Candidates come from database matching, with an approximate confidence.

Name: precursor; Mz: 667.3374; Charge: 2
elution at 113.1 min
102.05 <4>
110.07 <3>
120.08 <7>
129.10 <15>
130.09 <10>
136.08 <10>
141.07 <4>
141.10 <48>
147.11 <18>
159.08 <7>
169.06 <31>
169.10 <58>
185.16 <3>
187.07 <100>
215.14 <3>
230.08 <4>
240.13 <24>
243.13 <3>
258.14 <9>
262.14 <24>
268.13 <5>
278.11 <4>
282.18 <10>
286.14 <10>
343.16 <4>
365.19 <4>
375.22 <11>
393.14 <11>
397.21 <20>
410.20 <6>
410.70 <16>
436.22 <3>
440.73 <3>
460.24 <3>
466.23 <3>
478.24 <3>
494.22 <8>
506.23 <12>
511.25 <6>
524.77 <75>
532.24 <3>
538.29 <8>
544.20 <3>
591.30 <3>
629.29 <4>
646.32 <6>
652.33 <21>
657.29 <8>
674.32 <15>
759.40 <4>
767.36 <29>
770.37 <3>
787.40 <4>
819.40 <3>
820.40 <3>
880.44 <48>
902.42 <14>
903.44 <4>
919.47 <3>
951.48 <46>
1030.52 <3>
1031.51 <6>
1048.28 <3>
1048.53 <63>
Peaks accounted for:
- 147.11: y1
- 262.14: y2
- 375.22: y3
- 538.29: y4
- 652.33: y5
- 767.36: y6
- 880.44: y7
- 440.73: y7^2
- 951.48: y8
- 1048.53: y9
- 524.77: y9^2
- 187.07: b2
- 286.14: b3
- 129.10: y1-H2O
- 130.09: y1-NH3
- 1030.52: y9-H2O
- 1031.51: y9-NH3
- 169.06: b2-H2O
- 268.13: b3-H2O
- 365.19: b4-H2O
- 436.22: b5-H2O
- 102.05: a1
- 159.08: a2
- 258.14: a3
- 141.10: int. PA-CO
- 169.10: int. PA
- 230.08: int. DN
- 278.11: int. NY
- 282.18: int. PAL
- 343.16: int. LDN
- 393.14: int. DNY
- 397.21: int. PALD
- 506.23: int. LDNY
- 511.25: int. PALDN
- 136.08: immonium Y
Best hit: EGVPALDNYLDK (very strong)
Modified residues: none; Molecular formula: C59H92N14O21; Calculated mass: 1332.6561 Da; Mass error: +3.1 ppm; Intensity explained: 82%; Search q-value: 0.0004; Species: Caenorhabditis elegans; Neutral mass: 1332.660 Da; Order taken from the database: E1-G2

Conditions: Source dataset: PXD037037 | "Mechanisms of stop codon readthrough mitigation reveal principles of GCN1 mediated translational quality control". The study's record names Caenorhabditis elegans and Homo sapiens. The study examines how metazoan cells clear proteins made by stop codon readthrough into the 3′UTR, involving the BAG6 chaperone complex and the ribosome collision sensor GCN1. Proteomics covers affinity pull-downs (GFP-Trap interactome and mRNA pull-down of a YFP reporter) from C. elegans and samples from human HEK293 cells. Proteins were cut into peptides with trypsin. MS instrument: Q Exactive HF | fragmentation: HCD.